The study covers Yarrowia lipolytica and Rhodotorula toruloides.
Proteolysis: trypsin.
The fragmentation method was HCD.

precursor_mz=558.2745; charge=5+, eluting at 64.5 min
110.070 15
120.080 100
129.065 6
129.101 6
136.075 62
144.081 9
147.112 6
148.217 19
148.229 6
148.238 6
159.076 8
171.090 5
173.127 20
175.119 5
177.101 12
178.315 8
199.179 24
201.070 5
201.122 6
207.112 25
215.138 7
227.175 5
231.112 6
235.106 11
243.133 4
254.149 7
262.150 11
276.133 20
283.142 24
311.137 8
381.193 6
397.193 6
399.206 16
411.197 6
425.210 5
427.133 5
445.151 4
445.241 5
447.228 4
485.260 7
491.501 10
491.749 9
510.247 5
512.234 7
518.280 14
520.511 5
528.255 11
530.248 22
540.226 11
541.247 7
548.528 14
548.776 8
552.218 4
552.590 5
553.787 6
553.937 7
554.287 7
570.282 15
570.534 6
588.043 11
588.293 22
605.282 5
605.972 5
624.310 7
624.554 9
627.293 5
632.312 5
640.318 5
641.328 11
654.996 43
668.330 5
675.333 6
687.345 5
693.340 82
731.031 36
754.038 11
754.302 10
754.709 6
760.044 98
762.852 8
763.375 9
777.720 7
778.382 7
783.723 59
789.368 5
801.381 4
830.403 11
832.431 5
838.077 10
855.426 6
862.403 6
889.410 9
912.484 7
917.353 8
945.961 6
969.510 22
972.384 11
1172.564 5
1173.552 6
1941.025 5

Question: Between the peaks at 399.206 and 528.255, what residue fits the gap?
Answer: The separation is 129.049, consistent with glutamate (E) at residue mass 129.043.

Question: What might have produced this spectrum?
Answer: AGFYASIDFRPPTEEHGSALLEHSR
Certainty: 99%

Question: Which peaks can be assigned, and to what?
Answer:
imm H 110.070
imm F 120.080
b(2) 129.065
imm Y 136.075
int(AS) 159.076
int(SI-CO) 173.127
y(1) 175.119
int(LL-CO) 199.179
int(SI) 201.122
int(YA-CO) 207.112
int(LE-CO) 215.138
int(LL) 227.175
int(YA) 235.106
int(LE) 243.133
y(2) 262.150
b(3) 276.133
int(FY-CO) 283.142
int(FY) 311.137
y(3)-H2O 381.193
y(3) 399.206
y(9)^2 485.260
y(4)-H2O 510.247
y(4) 528.255
y(10)^2 553.787
y(15)^3 553.937
y(10)^2 M+1 554.287
y(16)^3 605.972
y(5)-NH3 624.310
y(5) 641.328
y(17)^3 654.996
y(18)^3 693.340
y(19)^3 731.031
b(21)^3 754.038
y(20)^3 760.044
y(21)^3 783.723
y(15)^2 830.403
y(22)^3 838.077
y(8) 912.484
y(9) 969.510

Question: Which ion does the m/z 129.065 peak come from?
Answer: The peak at m/z 129.065 comes from b(2), that is, the first 2 residues (AG), charge 1+.

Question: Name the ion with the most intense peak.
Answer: m/z: 120.080 | Ion: imm F | Description: the immonium ion of phenylalanine

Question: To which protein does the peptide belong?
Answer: BY PROTMAP: gi|472587995|gb|EMS25491.1| mitochondrial ribosomal small-subunit protein Mrp51 [Rhodosporidium toruloides NP11] gi|647401502|emb|CDR47792.1| RHTO0S15e01926g1_1 [Rhodosporidium toruloides] (FGENESH: predicted gene_7.453, A0A0K3CHU2, Rhodotorula toruloides), residues 420 to 444; the same sequence is also encoded elsewhere (other genes: 1).